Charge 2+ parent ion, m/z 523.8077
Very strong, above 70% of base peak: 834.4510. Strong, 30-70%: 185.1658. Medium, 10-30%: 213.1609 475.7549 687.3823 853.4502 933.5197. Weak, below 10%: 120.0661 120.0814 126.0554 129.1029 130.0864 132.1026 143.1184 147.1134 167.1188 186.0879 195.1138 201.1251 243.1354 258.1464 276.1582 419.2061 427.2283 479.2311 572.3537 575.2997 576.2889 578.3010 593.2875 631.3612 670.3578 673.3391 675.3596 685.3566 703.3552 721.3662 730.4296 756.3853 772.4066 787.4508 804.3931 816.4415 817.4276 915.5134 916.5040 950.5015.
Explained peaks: 120.0814 Imm-F, 132.1026 y1, 185.1658 a2, 186.0879 int(GQ), 213.1609 b2, 243.1354 y2-NH3, 419.2061 int(FDR), 572.3537 y5, 631.3612 b5, 670.3578 y6-NH3, 687.3823 y6, 730.4296 b6, 787.4508 b7, 816.4415 y7-H2O, 817.4276 y7-NH3, 834.4510 y7, 915.5134 b8, 933.5197 y8
Assignment: LVFDRVGQL
Posterior probability: 0.50
Other possibilities: LVFDRVGQI (0.50)
I/L variants: identical fragment masses.

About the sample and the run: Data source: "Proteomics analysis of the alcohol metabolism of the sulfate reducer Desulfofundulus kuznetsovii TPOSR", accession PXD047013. Organism of origin: Desulfofundulus sp. TPOSR. Sample details: strain: TPOSR (DSM 110707); genome: GCF_011393055.1; material: cells; treatment: methanol (20 mM) as electron donor; time: mid-exponential phase. The digestion used trypsin. Instrument and fragmentation method: Orbitrap Exploris 480, HCD.